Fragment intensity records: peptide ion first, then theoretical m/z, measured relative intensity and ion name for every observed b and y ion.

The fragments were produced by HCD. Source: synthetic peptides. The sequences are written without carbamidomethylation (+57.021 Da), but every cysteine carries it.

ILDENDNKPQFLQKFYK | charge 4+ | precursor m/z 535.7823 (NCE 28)
147.113 <11> = y1
227.175 <21> = b2
310.176 <5> = y2
342.202 <4> = b3
400.225 <6> = y9+++
413.745 <2> = y6++
457.245 <6> = y3
480.938 <3> = y11+++
487.279 <6> = y7++
519.280 <4> = y12+++
551.308 <3> = y8++
557.295 <5> = y13+++
585.340 <5> = y4
599.835 <100> = y9++
638.651 <57> = y15+++
676.346 <46> = y16+++
713.398 <10> = y5
720.904 <10> = y11++
778.417 <10> = y12++
826.482 <10> = y6
835.438 <27> = y13++
899.960 <18> = y14++
957.473 <19> = y15++
973.551 <9> = y7
1101.609 <2> = y8
1198.662 <9> = y9

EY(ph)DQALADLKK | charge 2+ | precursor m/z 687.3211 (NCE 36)
147.113 <38> = y1
275.208 <61> = y2
373.080 <17> = b2
388.292 <65> = y3
488.106 <23> = b3
503.319 <50> = y4
574.356 <100> = y5
614.268 <6> = b10++
616.165 <9> = b4
622.800 <2> = y10++
687.202 <14> = b5
687.440 <72> = y6
758.477 <73> = y7
800.286 <5> = b6
886.536 <14> = y8
1001.563 <29> = y9
1244.592 <2> = y10

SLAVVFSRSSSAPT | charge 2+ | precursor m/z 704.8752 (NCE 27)
201.123 <18> = b2
217.118 <100> = y2
272.160 <40> = b3
288.155 <7> = y3
371.229 <24> = b4
470.297 <6> = b5
705.353 <4> = y7
792.385 <8> = y8
860.499 <2> = b8
939.453 <25> = y9
947.531 <1> = b9
1034.563 <3> = b10
1038.521 <24> = y10
1121.595 <6> = b11
1137.590 <6> = y11
1192.632 <39> = b12
1208.627 <6> = y12